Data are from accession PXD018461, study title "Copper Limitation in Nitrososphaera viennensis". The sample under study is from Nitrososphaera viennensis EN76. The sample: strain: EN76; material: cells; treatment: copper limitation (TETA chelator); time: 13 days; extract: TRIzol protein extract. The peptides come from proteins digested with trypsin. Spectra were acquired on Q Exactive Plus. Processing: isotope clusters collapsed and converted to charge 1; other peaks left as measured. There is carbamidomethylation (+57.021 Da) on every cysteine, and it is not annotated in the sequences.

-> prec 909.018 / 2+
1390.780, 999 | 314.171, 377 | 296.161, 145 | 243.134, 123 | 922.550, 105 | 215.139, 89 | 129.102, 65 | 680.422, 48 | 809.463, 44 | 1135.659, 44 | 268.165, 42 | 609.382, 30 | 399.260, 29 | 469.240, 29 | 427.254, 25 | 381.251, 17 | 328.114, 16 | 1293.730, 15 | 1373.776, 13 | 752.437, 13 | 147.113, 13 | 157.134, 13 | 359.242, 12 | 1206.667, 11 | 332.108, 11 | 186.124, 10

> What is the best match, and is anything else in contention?
EIAIPSANVIEAHIIAR
Conf.: 99%

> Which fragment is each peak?
359.24 [y3 +IAR], 609.38 [y5 +HI], 680.42 [y6 +A], 809.46 [y7 +E], 922.55 [y8 +I], 1135.66 [y10 +NV], 1293.73 [y12 +SA], 1390.78 [y13 +P], 752.44 [y14^2 +I], 243.13 [b2 +EI], 314.17 [b3 +A], 427.25 [b4 +I], 296.16 [b3-H2O], 215.14 [a2], 399.26 [a4], 469.24 [int(PSANV)]

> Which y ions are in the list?
y3, y5, y6, y7, y8, y10, y12, y13 and y14.

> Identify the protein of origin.
Zinc-ribbon domain-containing protein (NVIE_018880, A0A060HRI8), residues 201 to 217.

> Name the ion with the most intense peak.
That peak, m/z 1390.780, is y13: the last 13 residues (PSANVIEAHIIAR), charge 1+.